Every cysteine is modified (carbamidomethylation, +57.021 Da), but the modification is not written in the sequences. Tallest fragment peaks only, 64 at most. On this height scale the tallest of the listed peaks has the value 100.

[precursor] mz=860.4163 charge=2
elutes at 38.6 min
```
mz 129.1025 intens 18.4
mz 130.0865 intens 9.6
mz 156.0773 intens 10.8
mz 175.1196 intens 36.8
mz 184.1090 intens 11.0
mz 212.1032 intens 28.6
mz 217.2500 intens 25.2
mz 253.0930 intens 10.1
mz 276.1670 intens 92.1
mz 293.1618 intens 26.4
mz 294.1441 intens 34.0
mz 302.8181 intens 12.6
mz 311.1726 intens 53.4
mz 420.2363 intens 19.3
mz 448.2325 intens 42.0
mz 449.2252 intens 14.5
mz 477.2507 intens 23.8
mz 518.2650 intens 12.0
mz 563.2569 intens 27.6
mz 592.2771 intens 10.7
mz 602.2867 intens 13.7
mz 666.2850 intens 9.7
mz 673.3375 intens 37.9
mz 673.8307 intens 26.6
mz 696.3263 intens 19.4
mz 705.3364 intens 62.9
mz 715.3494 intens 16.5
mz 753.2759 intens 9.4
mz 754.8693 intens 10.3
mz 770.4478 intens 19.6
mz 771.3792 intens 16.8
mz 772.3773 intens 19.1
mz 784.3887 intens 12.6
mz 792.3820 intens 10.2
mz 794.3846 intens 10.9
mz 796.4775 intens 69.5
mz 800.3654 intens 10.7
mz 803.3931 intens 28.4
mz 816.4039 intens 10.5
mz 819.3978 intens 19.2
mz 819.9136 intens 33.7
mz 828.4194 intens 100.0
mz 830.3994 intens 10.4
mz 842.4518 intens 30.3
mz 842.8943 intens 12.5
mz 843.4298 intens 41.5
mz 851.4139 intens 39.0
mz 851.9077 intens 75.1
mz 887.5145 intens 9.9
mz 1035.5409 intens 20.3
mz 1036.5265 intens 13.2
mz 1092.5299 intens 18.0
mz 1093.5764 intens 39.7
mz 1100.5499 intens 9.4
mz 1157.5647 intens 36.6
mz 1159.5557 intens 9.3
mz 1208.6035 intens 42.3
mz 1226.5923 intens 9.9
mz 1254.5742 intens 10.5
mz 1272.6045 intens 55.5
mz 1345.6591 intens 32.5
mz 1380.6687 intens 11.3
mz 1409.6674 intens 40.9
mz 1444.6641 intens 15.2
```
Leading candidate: NPVHN(+0.98)GHALLM(+15.99)QDTR, 0.99
PTMs: deamidation on N5 and oxidation on M11
Formula: C71H114N24O24S
Mass error: +1.3 ppm
Explained intensity: 66%
Bond coverage: 9 of 14
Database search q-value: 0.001
Matched peaks:
175.12 → y1
184.11 → a2
212.10 → b2
253.09 → HN(+0.98) internal
276.17 → y2
293.16 → b3-H2O
294.14 → b3-NH3
311.17 → b3
420.24 → a4
448.23 → b4
563.26 → b5
602.29 → y5-CH4SO
666.29 → y5
673.34 → y12-CH4SO++
696.33 → y12-H2O++
705.34 → y12++
754.87 → y13++
794.38 → y14-H2O++
803.39 → y14++
828.42 → parent-CH4SO++
851.41 → parent-H2O++
851.91 → parent-NH3++
1036.53 → b10-H2O
1093.58 → y10-CH4SO
1100.55 → y9
1157.56 → y10
1208.60 → y11-CH4SO
1254.57 → y11-H2O
1272.60 → y11
1345.66 → y12-CH4SO
1380.67 → b13-CH4SO
1409.67 → y12
1444.66 → b13

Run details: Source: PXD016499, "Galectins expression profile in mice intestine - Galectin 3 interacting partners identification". Origin (species): Mus musculus. Experimental condition: strain: C57BL/6; material: jejunum enterocytes. Proteins were subjected to digestion with trypsin. Fragmentation type: HCD.